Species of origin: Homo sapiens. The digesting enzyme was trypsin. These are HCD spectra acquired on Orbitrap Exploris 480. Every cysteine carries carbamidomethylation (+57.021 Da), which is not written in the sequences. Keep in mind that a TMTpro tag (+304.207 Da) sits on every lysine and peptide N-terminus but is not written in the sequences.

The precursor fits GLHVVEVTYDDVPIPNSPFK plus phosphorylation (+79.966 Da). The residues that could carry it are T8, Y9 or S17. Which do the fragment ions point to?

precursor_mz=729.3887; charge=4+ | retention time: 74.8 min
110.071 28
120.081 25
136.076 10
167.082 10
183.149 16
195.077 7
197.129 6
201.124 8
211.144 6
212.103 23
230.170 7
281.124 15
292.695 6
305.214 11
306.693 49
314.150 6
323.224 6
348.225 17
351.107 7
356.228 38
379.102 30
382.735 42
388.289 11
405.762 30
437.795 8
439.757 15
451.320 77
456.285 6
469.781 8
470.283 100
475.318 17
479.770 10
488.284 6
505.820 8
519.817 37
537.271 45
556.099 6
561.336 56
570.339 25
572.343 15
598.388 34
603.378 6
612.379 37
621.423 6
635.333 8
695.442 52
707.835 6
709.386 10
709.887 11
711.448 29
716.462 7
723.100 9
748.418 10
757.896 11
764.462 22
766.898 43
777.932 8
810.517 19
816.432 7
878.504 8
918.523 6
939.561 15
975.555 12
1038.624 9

The modified site is S17, giving GLHVVEVTYDDVPIPNS[+79.9663]PFK. There is a fit between y6++ at 537.271, b10++ at 709.386 and b11++ at 766.898 and S17, and none between y6++ at 537.271, b10++ at 709.386 and b11++ at 766.898 and Y9. With the modification on S17 there is a fit to y6++ at 537.271, b8++ at 570.339 and b11++ at 766.898; with it on T8 there is not.

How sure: high
Ion assignments: 451.320: y1; 598.388: y2; 695.442: y3; 348.225: y3++; 537.271: y6++; 475.318: b2; 612.379: b3; 306.693: b3++; 711.448: b4; 356.228: b4++; 810.517: b5; 405.762: b5++; 939.561: b6; 470.283: b6++; 1038.624: b7; 519.817: b7++; 570.339: b8++; 709.386: b10++; 766.898: b11++; 816.432: b12++; 764.462: y4-H3PO4; 382.735: y4-H3PO4++; 878.504: y5-H3PO4; 439.757: y5-H3PO4++; 975.555: y6-H3PO4; 488.284: y6-H3PO4++; 561.336: b8-H2O++; 757.896: b11-H2O++; 183.149: internal-PI-CO; 197.129: internal-VP; 201.124: internal-VT; 211.144: internal-PI; 212.103: internal-PN; 379.102: internal-PNS[+79.9663]; 110.071: Imm-H; 120.081: Imm-F; 136.076: Imm-Y; 305.214: whole tag; 709.887: b10++ M+1